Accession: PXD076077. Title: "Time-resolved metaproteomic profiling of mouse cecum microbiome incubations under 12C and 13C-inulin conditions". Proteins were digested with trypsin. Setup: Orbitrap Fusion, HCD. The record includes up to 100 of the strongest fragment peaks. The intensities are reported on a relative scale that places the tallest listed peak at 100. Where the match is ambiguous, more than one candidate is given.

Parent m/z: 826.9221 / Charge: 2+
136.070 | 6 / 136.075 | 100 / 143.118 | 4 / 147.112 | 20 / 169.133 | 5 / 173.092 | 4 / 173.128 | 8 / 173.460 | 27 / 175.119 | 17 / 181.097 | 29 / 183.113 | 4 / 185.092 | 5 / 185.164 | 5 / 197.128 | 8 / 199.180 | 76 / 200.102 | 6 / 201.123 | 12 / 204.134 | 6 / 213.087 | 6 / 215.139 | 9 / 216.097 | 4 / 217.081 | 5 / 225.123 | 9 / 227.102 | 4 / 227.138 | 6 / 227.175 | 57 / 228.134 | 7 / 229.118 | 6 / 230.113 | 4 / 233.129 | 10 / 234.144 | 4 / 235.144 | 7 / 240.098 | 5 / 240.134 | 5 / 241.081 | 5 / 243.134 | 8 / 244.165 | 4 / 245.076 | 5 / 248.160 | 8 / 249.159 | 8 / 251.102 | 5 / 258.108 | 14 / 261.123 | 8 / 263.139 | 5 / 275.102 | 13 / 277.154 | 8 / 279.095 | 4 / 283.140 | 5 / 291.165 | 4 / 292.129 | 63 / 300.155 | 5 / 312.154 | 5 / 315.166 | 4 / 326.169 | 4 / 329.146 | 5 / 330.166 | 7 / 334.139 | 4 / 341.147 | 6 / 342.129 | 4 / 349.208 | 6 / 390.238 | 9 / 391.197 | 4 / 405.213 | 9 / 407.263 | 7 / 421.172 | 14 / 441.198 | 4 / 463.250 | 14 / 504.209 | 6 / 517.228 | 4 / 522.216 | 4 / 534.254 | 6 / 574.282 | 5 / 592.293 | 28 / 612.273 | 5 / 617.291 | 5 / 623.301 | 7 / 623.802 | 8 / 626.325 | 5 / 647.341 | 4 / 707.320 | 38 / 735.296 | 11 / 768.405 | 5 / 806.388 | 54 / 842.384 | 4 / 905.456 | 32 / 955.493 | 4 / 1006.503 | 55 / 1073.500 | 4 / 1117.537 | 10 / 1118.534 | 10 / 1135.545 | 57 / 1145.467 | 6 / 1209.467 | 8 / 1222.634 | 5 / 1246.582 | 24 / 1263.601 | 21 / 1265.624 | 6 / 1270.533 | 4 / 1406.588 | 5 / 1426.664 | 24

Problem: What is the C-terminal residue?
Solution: Lysine, symbol K.

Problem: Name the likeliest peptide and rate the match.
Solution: LLYQETVVDENTTK
Estimated confidence: 99%
Alternative assignments: none

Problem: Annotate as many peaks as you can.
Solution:
imm Y 136.08
y1+ 147.11
TV-CO internal 173.13
TV-H2O internal 183.11
a2+ 199.18
TV internal 201.12
NT internal 216.10
DE-CO internal 217.08
b2+ 227.18
QE-CO internal 230.11
QE-H2O internal 240.10
DE internal 245.08
y2+ 248.16
LY-CO internal 249.16
QE internal 258.11
LY internal 277.15
YQ internal 292.13
ETV-H2O internal 312.15
ETV internal 330.17
y3+ 349.21
b3+ 390.24
LYQ internal 405.21
YQE internal 421.17
y4+ 463.25
YQET internal 522.22
LYQE internal 534.25
y5-H2O+ 574.28
y5+ 592.29
y11-H2O++ 623.30
y11-H2O++ isotope 623.80
b5+ 647.34
y6+ 707.32
y7+ 806.39
y8+ 905.46
y9+ 1006.50
y10-H2O+ 1117.54
y10-H2O+ isotope 1118.53
y10+ 1135.55
y11-NH3+ 1246.58
y11+ 1263.60
y12+ 1426.66

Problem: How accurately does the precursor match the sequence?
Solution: The theoretical m/z is 826.9225, which gives an error of -0.5 ppm.

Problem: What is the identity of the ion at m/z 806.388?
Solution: m/z 806.388 is y7+: the last 7 residues (VDENTTK), charge 1+.